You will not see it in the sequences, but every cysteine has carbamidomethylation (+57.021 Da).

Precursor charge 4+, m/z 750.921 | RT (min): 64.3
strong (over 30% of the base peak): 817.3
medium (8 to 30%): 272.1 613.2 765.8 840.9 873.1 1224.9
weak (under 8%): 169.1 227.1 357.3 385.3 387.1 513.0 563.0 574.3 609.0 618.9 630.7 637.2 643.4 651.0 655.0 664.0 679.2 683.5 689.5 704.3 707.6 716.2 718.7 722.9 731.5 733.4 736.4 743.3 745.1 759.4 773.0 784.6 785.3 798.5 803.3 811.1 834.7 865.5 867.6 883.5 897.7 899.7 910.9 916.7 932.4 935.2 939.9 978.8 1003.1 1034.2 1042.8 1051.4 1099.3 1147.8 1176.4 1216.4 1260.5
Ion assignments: 643.4 -> y11^2, 743.3 -> y13^2, 935.2 -> y17^2, 978.8 -> y18^2, 1042.8 -> y19^2, 1147.8 -> y21^2, 765.8 -> y21^3, 1176.4 -> y22^2, 784.6 -> y22^3, 1224.9 -> y23^2, 817.3 -> y23^3, 1260.5 -> y24^2, 840.9 -> y24^3, 873.1 -> y25^3, 272.1 -> b3, 385.3 -> b4
Best candidate: TGIIPAPGPIQSAIAKAENFPELAPVRSR (prob. 99%)
Bond coverage: 11 of 28 | Source protein: Ankyrin-2 isoform X1 (ANK2, A0ABM5GJJ7) | Organism: Pogona vitticeps | Neutral mass: 2999.655 Da | Residues the ladder does not order: T1-I3, P9-I10, A13-K16, A17-E18, N19-R29

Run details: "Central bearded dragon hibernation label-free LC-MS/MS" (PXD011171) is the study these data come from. Organism of origin: Pogona vitticeps. Tissue homogenized in RIPA buffer with protease inhibitors, trypsin digestion, nanoLC C18 60 min gradient, Orbitrap Fusion Lumos positive DDA, HCD with ion-trap MS2, label-free quantification, Mascot search. Digestion enzyme: trypsin. Mass spectrometer: Orbitrap Fusion Lumos. Fragment m/z values are accurate only to about 0.5.